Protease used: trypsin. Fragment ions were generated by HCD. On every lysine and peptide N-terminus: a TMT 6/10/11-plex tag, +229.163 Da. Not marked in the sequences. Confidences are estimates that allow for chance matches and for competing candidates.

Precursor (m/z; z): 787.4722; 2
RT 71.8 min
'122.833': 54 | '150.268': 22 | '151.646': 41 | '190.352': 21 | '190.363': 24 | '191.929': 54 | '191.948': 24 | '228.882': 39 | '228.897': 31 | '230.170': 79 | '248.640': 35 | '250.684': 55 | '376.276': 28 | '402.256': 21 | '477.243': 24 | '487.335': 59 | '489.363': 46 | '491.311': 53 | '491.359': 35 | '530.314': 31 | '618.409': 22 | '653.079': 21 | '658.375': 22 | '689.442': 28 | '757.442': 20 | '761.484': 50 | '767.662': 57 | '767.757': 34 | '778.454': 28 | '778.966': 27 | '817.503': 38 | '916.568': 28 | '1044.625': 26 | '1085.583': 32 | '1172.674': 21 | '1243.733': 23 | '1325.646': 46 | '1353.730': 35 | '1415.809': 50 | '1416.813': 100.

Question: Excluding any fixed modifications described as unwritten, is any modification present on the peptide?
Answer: No.

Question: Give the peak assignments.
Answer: 376.276 = y1, 489.363 = y2, 618.409 = y3, 689.442 = y4, 817.503 = y5, 916.568 = y6, 1044.625 = y7, 1172.674 = y8, 1243.733 = y9, 402.256 = b2, 530.314 = b3, 658.375 = b4, 757.442 = b5, 1085.583 = b8, 778.966 = precursor-NH3 2+, 230.170 = cleaved tag

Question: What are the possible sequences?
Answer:
1. TAQQVQAELK, probability 99%

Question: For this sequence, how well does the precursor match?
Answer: The theoretical m/z is 787.4693, which gives an error of +3.6 ppm.